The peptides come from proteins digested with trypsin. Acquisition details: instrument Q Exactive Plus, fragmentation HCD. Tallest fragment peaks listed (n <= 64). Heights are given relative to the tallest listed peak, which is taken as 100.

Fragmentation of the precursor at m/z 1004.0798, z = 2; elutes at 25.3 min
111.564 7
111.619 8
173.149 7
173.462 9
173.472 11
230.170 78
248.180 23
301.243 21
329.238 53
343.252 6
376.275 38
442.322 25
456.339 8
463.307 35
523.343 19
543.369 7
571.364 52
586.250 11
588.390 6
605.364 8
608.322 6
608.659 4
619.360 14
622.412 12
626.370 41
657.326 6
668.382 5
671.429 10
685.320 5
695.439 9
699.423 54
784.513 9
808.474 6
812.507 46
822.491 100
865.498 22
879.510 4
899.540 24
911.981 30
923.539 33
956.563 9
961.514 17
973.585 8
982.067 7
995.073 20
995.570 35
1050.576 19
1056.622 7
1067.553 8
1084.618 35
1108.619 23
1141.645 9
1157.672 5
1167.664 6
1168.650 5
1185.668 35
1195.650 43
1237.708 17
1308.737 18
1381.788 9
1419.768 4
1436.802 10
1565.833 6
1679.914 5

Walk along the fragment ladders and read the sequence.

Neutral mass 2006.145 Da (precursor m/z 1004.0798, 2+).

y series, read from the C-terminus, beginning at water plus a proton (19.018):
y1 376.275: +357.257 = K(+229.16)
y2 463.307: +87.032 = S
y3 626.370: +163.063 = Y
y5 822.491: +196.121 = a gap consistent with P + V
y6 923.539: +101.048 = T
y8 1108.619: +185.080 = a gap consistent with A + N, or G + Q
y9 1195.650: +87.031 = S
y10 1308.737: +113.087 = L/I
y11 1436.802: +128.065 = Q
y12 1565.833: +129.031 = E
Remainder from the last y ion to MH+: 441.32 = a gap consistent with L/I + V, after taking off the terminal +229.16

The b-ion series, read from the N-terminus, with a start of 1.007 (one proton):
b1 329.238: +328.231 = V with the terminal +229.16
b2 442.322: +113.084 = L/I
b3 571.364: +129.042 = E
b4 699.423: +128.059 = Q
b5 812.507: +113.084 = L/I
b6 899.540: +87.033 = S
b7 956.563: +57.023 = G
b8 1084.618: +128.055 = Q
b9 1185.668: +101.050 = T
b11 1381.788: +196.120 = a gap consistent with P + V
Delta (MH+ - H2O - last b): 607.35 = residues not identified by this step

From these steps alone: (tmt)-VLEQLSGQT[196.120]YSK(tmt). L is written for L/I.

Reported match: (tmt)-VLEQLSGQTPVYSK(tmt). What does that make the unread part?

196.120 Da is PV, whose residues add up to 196.121.
Whole peptide: calculated 2006.145 Da, measured 2006.145.

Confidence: near certain
Assigned peaks: 376.275 = y1, 463.307 = y2, 626.370 = y3, 822.491 = y5, 923.539 = y6, 1108.619 = y8, 1195.650 = y9, 1308.737 = y10, 1436.802 = y11, 1565.833 = y12, 329.238 = b1, 442.322 = b2, 571.364 = b3, 699.423 = b4, 812.507 = b5, 899.540 = b6, 956.563 = b7, 1084.618 = b8, 1185.668 = b9, 1381.788 = b11, 1419.768 = y11-NH3, 1167.664 = b9-H2O, 1168.650 = b9-NH3, 301.243 = a1, 543.369 = a3, 671.429 = a4, 784.513 = a5, 1056.622 = a8, 1157.672 = a9, 995.073 = prec-H2O++, 995.570 = prec-NH3++, 230.170 = intact tag